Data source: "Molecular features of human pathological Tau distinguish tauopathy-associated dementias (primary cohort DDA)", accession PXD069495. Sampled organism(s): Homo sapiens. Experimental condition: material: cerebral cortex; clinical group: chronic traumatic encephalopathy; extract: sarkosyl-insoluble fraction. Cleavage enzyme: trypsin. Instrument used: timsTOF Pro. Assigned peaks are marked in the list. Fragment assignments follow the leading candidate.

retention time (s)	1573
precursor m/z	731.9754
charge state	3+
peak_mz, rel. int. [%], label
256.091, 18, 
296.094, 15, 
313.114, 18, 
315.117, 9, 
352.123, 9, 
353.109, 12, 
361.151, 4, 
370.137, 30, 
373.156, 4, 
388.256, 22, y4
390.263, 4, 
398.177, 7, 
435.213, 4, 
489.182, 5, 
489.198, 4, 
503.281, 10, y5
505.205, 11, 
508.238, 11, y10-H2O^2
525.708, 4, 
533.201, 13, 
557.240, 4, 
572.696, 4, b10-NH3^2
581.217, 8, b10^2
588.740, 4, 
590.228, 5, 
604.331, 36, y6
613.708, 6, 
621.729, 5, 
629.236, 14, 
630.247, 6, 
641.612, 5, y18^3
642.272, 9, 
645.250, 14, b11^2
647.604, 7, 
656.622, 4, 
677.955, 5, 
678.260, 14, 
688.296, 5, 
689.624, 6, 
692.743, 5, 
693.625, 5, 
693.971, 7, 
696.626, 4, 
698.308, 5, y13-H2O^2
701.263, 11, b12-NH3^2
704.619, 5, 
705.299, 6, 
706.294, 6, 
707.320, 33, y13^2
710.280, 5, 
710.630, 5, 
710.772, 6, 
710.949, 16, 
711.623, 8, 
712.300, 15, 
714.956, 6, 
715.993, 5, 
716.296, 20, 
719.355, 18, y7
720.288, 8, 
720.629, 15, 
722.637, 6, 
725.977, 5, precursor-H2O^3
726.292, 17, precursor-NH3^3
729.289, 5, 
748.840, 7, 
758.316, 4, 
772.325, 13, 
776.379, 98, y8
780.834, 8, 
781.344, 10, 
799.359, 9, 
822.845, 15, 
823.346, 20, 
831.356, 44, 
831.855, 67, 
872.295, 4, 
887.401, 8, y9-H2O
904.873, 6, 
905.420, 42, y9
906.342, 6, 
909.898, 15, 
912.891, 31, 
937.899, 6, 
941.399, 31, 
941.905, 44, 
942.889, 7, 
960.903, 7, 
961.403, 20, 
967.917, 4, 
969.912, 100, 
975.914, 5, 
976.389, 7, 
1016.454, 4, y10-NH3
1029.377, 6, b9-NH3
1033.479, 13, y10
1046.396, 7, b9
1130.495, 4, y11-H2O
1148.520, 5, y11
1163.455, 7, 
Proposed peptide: (+27.99)-DQGGYTMHQDQEGDTDAGLK
Probability: 55%
Alternatives: DQGGYT(+27.99)MHQDQEGDTDAGLK [5%]; something else [40%]
Too few site-determining ions to place the modification firmly.